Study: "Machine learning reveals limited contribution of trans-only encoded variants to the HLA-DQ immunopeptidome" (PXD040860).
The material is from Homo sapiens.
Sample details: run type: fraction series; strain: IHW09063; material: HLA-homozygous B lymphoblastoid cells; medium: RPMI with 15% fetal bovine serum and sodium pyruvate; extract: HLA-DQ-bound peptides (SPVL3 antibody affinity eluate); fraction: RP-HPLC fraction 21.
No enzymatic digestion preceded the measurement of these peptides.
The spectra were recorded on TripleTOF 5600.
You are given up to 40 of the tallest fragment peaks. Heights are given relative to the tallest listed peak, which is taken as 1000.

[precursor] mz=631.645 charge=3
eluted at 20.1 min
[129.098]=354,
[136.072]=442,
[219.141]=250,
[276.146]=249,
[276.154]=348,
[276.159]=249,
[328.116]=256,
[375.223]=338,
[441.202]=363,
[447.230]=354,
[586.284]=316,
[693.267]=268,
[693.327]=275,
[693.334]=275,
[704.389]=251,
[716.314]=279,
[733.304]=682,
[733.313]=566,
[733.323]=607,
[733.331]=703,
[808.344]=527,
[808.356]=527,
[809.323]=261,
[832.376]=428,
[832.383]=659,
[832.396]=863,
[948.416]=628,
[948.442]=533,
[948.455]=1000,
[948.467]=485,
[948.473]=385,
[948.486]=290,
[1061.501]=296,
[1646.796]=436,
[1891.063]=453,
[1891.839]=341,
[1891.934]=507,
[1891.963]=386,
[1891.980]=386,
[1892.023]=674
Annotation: 276.154 = y2, 375.223 = y3, 586.284 = b5, 693.334 = b12-H2O++, 704.389 = y6, 733.323 = b6, 832.383 = b7, 948.455 = y8
Best match: KVDENM(ox)VIDETLDVKE - 0.90
Mods: oxidation on M6 | Chemical formula: C79H133N19O32S | Explained intensity: 22% | Backbone bonds with an ion: 7 of 15 | Measured neutral mass: 1891.913 Da | Order not fixed by the main ion series: K1-N5, D9-E10, T11-D13, K15-E16